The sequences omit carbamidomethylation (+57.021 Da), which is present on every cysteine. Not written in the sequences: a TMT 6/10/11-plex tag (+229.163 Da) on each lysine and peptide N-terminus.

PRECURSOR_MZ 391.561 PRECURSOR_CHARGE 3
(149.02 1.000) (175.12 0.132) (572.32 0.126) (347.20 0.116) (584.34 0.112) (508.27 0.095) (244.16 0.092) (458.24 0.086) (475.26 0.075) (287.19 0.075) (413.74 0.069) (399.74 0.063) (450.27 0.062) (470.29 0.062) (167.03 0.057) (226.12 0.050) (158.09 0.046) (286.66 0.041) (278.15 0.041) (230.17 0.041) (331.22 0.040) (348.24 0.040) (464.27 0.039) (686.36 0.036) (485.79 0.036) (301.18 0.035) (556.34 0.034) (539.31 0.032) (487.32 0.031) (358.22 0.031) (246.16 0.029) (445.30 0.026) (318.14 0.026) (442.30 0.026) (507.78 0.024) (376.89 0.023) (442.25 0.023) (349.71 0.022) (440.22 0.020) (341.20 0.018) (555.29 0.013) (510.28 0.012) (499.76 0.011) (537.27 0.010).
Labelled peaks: y1 +R = 175.12, y2 +A = 246.16, y3 +T = 347.20, y4 +Q = 475.26, y5 +P = 572.32, y5++ = 286.66, y6 +N = 686.36, b1 +T = 331.22, b2 +R = 487.32, b2++ = 244.16, b3++ +N = 301.18, b4++ +P = 349.71, b5++ +Q = 413.74, b6++ +T = 464.27, y1-NH3 = 158.09, y4-NH3 = 458.24, y5-NH3 = 555.29, y5-NH3++ = 278.15, b2-NH3 = 470.29, b3-NH3 = 584.34, b4-NH3++ = 341.20, int PQ = 226.12, cleaved tag = 230.17
Possible identities:
1) TRNPQTAR [99%]
Modified residues: only the fixed ones
Calculated mass: 1171.6625 Da
Explained intensity: 44%
Bonds covered: 7 of 7
Protein's organism: Homo sapiens
Termini: one end was not made by the enzyme
Residues whose order the peaks leave open: none

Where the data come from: In terms of species, the sample is from Homo sapiens. Recorded for this sample: material: lung tissue; clinical group: never-smoker lung adenocarcinoma without EGFR or ALK alteration; extract: tryptic peptides, high-pH reversed-phase fraction, global proteome; fraction: 1. The proteins had been digested by trypsin. Acquired on Q Exactive with HCD.